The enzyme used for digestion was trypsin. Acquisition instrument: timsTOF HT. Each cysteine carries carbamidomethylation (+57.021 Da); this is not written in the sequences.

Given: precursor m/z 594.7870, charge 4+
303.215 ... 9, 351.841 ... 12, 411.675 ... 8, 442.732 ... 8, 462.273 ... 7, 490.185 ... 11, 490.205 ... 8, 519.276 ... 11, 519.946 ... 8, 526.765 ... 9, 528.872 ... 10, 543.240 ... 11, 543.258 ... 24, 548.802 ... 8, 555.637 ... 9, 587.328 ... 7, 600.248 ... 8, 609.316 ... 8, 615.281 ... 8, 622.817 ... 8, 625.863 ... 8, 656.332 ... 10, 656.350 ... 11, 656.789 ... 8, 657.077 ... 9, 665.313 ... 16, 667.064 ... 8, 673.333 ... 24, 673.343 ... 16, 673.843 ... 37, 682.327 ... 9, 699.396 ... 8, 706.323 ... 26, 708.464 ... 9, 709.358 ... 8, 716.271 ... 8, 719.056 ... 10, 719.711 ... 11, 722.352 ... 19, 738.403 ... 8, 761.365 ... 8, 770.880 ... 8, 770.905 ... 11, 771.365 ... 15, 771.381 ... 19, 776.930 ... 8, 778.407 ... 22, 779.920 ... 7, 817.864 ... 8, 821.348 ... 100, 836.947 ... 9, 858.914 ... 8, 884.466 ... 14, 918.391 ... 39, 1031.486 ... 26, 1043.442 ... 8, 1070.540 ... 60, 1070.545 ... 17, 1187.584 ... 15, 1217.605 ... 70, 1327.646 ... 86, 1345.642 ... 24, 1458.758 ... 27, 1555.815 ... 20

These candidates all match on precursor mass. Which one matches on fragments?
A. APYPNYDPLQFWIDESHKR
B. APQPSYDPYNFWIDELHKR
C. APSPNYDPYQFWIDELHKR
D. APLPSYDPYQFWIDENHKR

Answer: A
Matched ions (b and y): 20 for A, 2 for B, 2 for C and 2 for D.

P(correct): 90%
Annotation:
303.215  y2
442.732  y7^2
519.276  y12^3
526.765  y8-18^2
543.258  b5
609.316  y9^2
656.350  y5
673.333  y10^2
682.327  y16^3
706.323  b6
771.381  y6
778.407  y12^2
821.348  b7
884.466  y7
918.391  b8
1031.486  b9
1070.540  y8
1217.605  y9
1327.646  y10-18
1345.642  y10
1458.758  y11
1555.815  y12